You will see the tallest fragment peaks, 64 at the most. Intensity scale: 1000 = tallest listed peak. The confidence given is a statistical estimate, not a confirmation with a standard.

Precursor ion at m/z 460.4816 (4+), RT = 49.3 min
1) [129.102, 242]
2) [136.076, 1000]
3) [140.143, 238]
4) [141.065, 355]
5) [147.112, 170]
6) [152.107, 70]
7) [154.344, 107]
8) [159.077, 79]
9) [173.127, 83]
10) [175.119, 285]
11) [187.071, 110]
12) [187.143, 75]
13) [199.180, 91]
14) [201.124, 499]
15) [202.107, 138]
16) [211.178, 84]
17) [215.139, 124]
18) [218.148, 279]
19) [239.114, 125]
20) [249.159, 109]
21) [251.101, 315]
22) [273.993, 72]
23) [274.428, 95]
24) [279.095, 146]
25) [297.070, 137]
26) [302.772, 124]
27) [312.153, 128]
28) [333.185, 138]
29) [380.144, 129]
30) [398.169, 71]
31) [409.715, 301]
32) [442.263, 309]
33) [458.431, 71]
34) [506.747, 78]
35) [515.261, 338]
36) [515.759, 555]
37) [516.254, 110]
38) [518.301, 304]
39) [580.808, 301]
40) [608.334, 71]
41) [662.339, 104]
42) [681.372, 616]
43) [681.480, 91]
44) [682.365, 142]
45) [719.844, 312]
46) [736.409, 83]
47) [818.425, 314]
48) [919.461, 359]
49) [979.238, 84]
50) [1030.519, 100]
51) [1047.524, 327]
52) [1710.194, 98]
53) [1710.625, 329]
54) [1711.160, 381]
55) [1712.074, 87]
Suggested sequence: ADLTDYIQTHYK(cam)ASR (good)
Elemental formula: C80H123N23O27 | Explained intensity: 56% | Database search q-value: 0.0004 | Species: Drosophila melanogaster | Precursor neutral mass: 1837.897 Da | Order not shown by the fragments: A1-D2, L3-T4, A13-S14
Identified fragments:
136.076: imm(Y)
681.372: y5
515.759: y8-NH3^2+
919.461: y7
515.261: y8-H2O^2+
1047.524: y8
251.101: internal DY-CO
818.425: y6
719.844: y11^2+
518.301: y4
409.715: y6^2+
580.808: y9^2+
175.119: y1
279.095: internal DY
333.185: y3
380.144: internal TDY
239.114: internal TH
215.139: internal LT
187.071: b2
662.339: y10^2+
1030.519: y8-NH3
159.077: a2
187.143: internal LT-CO

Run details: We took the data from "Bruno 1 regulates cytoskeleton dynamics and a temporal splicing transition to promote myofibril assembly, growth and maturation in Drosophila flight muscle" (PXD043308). The biological material was derived from Drosophila melanogaster. Experimental condition: material: flight muscle. Proteins were cut into peptides with trypsin. Fragmentation was carried out by HCD, with Q Exactive HF as the instrument.